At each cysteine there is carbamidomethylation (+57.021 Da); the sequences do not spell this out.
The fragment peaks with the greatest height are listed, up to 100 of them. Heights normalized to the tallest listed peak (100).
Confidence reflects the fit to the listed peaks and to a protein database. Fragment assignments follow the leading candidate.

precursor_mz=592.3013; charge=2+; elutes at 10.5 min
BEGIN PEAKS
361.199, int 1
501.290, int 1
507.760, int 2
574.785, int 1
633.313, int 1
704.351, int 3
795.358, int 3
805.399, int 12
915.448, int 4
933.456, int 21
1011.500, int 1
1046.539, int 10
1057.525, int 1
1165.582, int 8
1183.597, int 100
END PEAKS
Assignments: 633.313 [y5] | 704.351 [y6] | 805.399 [y7] | 933.456 [y8] | 1046.539 [y9] | 795.358 [b7] | 915.448 [y8-H2O] | 361.199 [b3-H2O] | 1183.597 [parent]
Suggested sequence: HLQTAEDTLR
Reliability: high, 99%
Elemental formula: C49H82N16O18
Calculated monoisotopic mass: 1182.5993 Da
Mass error: -9.5 ppm
Matched intensity: 91%
Cleavages seen: 6 of 9
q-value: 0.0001
Source protein: J domain-containing protein (PDIGIT_LOCUS6225, A0A9W4UBD0)
Protein positions: 292-301
Protein's organism: Periconia digitata
Order not shown by the fragments: E6-D7, T8-R10

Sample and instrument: Material from Periconia digitata was analysed. Conditions of this sample: strain: Y3 (CNCM I-4278); material: mycelium. The proteins had been digested by trypsin. The measurements were made on timsTOF Pro.